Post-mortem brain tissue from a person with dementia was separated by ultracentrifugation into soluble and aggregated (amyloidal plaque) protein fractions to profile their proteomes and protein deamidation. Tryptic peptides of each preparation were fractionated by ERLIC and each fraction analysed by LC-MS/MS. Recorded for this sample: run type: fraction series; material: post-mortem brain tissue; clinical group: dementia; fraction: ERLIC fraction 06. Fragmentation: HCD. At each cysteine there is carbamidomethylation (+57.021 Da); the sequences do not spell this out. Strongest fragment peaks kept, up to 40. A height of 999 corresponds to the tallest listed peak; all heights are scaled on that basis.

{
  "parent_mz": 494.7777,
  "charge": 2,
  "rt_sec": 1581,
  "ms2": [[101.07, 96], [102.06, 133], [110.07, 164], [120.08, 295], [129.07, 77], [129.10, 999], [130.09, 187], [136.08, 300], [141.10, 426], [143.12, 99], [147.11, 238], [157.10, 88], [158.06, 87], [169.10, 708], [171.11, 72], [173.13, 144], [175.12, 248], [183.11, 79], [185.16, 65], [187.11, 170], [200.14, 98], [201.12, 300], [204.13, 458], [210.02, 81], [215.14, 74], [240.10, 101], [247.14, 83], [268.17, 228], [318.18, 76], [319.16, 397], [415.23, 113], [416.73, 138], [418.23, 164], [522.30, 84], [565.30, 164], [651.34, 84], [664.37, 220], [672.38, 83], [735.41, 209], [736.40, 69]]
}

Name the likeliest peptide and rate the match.
RPAVFVDGK
Confidence: 90%

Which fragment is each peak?
imm. F	120.08
y1-H2O	129.10
y1-NH3	130.09
y1	147.11
y2-NH3	187.11
y2	204.13
PAV internal	268.17
AVF internal	318.18
y3	319.16
PAVF internal	415.23
y8²⁺	416.73
y4	418.23
y5	565.30
y6	664.37
y7	735.41

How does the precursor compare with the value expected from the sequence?
Error -9.4 ppm vs. calculated m/z 494.7824.